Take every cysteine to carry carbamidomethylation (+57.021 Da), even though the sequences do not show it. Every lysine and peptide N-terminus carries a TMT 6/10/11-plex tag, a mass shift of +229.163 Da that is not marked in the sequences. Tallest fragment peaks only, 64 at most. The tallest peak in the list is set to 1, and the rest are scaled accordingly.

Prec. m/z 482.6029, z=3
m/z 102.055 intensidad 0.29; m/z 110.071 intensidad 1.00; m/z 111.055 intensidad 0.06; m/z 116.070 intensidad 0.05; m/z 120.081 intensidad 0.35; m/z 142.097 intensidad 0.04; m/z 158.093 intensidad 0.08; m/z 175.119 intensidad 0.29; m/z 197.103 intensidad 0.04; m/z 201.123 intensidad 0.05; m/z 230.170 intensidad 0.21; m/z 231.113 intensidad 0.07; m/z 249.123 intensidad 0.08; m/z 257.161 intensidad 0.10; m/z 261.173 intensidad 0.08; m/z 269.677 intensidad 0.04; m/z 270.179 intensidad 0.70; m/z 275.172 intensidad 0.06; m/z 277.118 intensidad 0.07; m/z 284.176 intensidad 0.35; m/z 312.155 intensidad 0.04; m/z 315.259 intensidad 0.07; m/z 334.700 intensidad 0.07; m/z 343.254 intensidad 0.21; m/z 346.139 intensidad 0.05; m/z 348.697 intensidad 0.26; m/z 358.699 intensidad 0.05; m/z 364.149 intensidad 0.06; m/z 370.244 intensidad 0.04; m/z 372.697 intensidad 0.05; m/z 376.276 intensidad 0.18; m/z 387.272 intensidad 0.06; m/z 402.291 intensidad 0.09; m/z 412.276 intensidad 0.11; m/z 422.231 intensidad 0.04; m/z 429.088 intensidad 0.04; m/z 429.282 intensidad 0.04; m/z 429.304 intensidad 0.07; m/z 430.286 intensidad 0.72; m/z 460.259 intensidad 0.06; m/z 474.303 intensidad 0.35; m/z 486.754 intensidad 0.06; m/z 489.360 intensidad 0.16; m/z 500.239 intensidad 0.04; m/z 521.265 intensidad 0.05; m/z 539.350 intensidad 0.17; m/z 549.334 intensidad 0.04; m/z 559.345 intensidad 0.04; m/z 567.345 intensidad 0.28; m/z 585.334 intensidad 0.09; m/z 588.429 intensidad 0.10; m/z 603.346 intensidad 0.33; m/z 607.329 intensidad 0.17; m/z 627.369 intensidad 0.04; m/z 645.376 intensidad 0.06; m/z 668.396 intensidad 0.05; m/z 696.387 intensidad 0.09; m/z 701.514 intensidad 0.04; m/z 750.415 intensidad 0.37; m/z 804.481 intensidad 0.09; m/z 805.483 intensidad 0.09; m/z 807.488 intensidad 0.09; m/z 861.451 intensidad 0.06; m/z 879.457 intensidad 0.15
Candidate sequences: {"LSHEFESLVR": "99%"}
Elemental formula: C62[13C]4H105N16[15N]O19; Error: -0.6 ppm; Intensity explained: 72%; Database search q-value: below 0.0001; Measured neutral mass: 1444.787 Da; Order not shown by the fragments: L8-V9
Peak identities:
m/z 102.055 intensidad 0.29 = E immonium; m/z 110.071 intensidad 1.00 = H immonium; m/z 111.055 intensidad 0.06 = ?; m/z 116.070 intensidad 0.05 = ?; m/z 120.081 intensidad 0.35 = F immonium; m/z 142.097 intensidad 0.04 = ?; m/z 158.093 intensidad 0.08 = y1-NH3; m/z 175.119 intensidad 0.29 = y1; m/z 197.103 intensidad 0.04 = ?; m/z 201.123 intensidad 0.05 = int SL; m/z 230.170 intensidad 0.21 = whole tag; m/z 231.113 intensidad 0.07 = ?; m/z 249.123 intensidad 0.08 = int EF-CO; m/z 257.161 intensidad 0.10 = y2-NH3; m/z 261.173 intensidad 0.08 = ?; m/z 269.677 intensidad 0.04 = ?; m/z 270.179 intensidad 0.70 = ?; m/z 275.172 intensidad 0.06 = b3-H2O++; m/z 277.118 intensidad 0.07 = int EF; m/z 284.176 intensidad 0.35 = b3++; m/z 312.155 intensidad 0.04 = ?; m/z 315.259 intensidad 0.07 = a1; m/z 334.700 intensidad 0.07 = ?; m/z 343.254 intensidad 0.21 = b1; m/z 346.139 intensidad 0.05 = int FES-H2O; m/z 348.697 intensidad 0.26 = b4++; m/z 358.699 intensidad 0.05 = ?; m/z 364.149 intensidad 0.06 = int FES; m/z 370.244 intensidad 0.04 = y3-NH3; m/z 372.697 intensidad 0.05 = ?; m/z 376.276 intensidad 0.18 = ?; m/z 387.272 intensidad 0.06 = y3; m/z 402.291 intensidad 0.09 = a2; m/z 412.276 intensidad 0.11 = b2-H2O; m/z 422.231 intensidad 0.04 = b5++; m/z 429.088 intensidad 0.04 = ?; m/z 429.282 intensidad 0.04 = ?; m/z 429.304 intensidad 0.07 = ?; m/z 430.286 intensidad 0.72 = b2; m/z 460.259 intensidad 0.06 = ?; m/z 474.303 intensidad 0.35 = y4; m/z 486.754 intensidad 0.06 = b6++; m/z 489.360 intensidad 0.16 = ?; m/z 500.239 intensidad 0.04 = ?; m/z 521.265 intensidad 0.05 = b7-H2O++; m/z 539.350 intensidad 0.17 = a3; m/z 549.334 intensidad 0.04 = b3-H2O; m/z 559.345 intensidad 0.04 = ?; m/z 567.345 intensidad 0.28 = b3; m/z 585.334 intensidad 0.09 = y5-H2O; m/z 588.429 intensidad 0.10 = ?; m/z 603.346 intensidad 0.33 = y5; m/z 607.329 intensidad 0.17 = ?; m/z 627.369 intensidad 0.04 = ?; m/z 645.376 intensidad 0.06 = ?; m/z 668.396 intensidad 0.05 = a4; m/z 696.387 intensidad 0.09 = b4; m/z 701.514 intensidad 0.04 = ?; m/z 750.415 intensidad 0.37 = y6; m/z 804.481 intensidad 0.09 = ?; m/z 805.483 intensidad 0.09 = ?; m/z 807.488 intensidad 0.09 = ?; m/z 861.451 intensidad 0.06 = y7-H2O; m/z 879.457 intensidad 0.15 = y7

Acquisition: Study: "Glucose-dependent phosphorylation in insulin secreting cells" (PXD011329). The biological source of the sample is Rattus norvegicus. RIPA lysis, TCEP reduction, iodoacetamide alkylation, methanol/chloroform precipitation, trypsin/LysC digestion, TMT10plex labelling and pooling, TiO2 phosphopeptide enrichment; nano RP-LC MS/MS on an LTQ Orbitrap Elite with C18 PepMap columns. Sample details: strain: INS-1E; material: cell lysate; medium: Krebs-Ringer bicarbonate HEPES buffer; multiplexed conditions: high glucose 16.7 mM and low glucose 2.5 mM at 5, 30 and 60 min. Protein cleavage by trypsin. Spectra from LTQ Orbitrap Elite.